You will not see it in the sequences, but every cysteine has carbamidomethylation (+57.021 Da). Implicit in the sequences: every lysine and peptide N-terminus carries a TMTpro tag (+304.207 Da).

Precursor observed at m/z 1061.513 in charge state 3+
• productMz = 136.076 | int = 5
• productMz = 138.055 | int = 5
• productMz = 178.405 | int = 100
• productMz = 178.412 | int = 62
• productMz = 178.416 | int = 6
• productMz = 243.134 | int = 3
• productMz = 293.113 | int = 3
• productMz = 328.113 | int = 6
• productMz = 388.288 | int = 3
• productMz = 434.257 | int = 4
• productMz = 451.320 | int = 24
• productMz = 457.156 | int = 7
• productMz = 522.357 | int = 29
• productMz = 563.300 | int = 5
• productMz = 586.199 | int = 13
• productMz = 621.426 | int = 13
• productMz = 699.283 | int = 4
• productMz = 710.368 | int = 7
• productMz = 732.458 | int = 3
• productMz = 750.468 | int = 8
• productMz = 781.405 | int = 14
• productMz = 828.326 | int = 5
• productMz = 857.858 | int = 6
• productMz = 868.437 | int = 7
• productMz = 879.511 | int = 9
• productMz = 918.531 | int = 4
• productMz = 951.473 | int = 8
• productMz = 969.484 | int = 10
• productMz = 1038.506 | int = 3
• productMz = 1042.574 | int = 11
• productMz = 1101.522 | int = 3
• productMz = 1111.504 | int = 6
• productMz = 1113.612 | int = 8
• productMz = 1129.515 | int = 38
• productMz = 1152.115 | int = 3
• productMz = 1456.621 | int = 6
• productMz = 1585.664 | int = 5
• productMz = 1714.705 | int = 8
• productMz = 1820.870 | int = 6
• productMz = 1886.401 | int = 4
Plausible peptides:
- EEFASTCPDDEEIELAYEQ(+0.98)VAK 99%
PTMs: deamidation on Q19
Elemental formula: C126[13C]14H214N26[15N]4O51S
Share of listed intensity explained: 56%
Backbone bonds with an ion: 17 of 21
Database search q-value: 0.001
Organism: Homo sapiens
Precursor neutral mass: 3181.517 Da
Residues the ladder does not order: P8-D10, I13-L15
Fragment matches: Imm-Y at 136.076; internal-EI at 243.134; internal-YE at 293.113; internal-PDD at 328.113; b1 at 434.257; y1 at 451.320; internal-PDDE at 457.156; y2 at 522.357; b2 at 563.300; internal-PDDEE at 586.199; y3 at 621.426; internal-PDDEEI at 699.283; b3 at 710.368; y4-H2O at 732.458; y4 at 750.468; b4 at 781.405; b5 at 868.437; y5 at 879.511; b6-H2O at 951.473; b6 at 969.484; y6 at 1042.574; a7 at 1101.522; b7-H2O at 1111.504; y7 at 1113.612; b7 at 1129.515; b10 at 1456.621; b11 at 1585.664; b12 at 1714.705

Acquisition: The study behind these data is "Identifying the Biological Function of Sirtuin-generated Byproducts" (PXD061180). The sample under study is from Homo sapiens. Proteins were proteolysed with trypsin. Tandem mass spectra were obtained on Orbitrap Fusion Lumos by means of HCD fragmentation.